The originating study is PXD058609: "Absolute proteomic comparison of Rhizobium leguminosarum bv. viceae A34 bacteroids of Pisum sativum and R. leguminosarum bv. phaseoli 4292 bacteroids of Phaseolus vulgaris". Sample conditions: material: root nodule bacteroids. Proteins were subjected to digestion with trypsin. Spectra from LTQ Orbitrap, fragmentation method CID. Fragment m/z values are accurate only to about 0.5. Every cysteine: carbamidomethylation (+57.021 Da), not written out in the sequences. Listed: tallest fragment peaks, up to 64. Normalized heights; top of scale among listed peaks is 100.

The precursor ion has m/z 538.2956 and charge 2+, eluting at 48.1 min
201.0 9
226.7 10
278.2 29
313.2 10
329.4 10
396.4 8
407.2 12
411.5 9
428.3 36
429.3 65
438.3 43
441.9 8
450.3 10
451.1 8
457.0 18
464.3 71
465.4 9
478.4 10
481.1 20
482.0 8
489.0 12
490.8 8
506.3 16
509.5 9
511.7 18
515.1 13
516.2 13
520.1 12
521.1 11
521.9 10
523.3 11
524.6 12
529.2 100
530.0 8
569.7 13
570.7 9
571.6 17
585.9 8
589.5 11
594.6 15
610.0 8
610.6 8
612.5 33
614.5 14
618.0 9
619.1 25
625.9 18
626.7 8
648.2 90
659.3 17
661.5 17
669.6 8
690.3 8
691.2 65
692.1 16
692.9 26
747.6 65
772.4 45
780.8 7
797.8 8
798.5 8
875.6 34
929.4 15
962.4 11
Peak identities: 278.2 -> y2 +MK; 407.2 -> y3 +E; 464.3 -> y4 +G; 648.2 -> y6 +IA; 747.6 -> y7 +V; 875.6 -> y8 +Q; 438.3 -> y8^2; 962.4 -> y9 +S; 329.4 -> b3 +ISQ; 428.3 -> b4 +V; 612.5 -> b6 +IA; 669.6 -> b7 +G; 798.5 -> b8 +E; 523.3 -> b5-18; 529.2 -> parent-18^2; 465.4 -> y4 iso1
Possible peptides:
#1 ISQVIAGEMK (confidence 0.99)
PTMs: none; Mass error: +2.2 ppm; Intensity explained: 44%; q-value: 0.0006